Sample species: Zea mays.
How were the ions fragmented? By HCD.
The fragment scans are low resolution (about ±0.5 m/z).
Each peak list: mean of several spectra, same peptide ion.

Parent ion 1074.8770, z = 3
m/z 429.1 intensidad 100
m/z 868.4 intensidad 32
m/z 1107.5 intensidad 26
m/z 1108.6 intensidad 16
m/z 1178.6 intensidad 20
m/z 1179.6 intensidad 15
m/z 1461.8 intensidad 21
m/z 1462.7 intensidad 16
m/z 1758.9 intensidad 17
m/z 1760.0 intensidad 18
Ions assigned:
868.4: y9
1107.5: y12 +PAA
1178.6: y13 +A
1461.8: y16 +PAD
1758.9: y19 +PEA
429.1: b4
1462.7: y16 13C
1760.0: y19 13C
Match: (ac)-ATDVAETPAPLVDAAPEAPADAPAAPAADAKPAK
Assignment confidence: 0.60
Not ruled out: none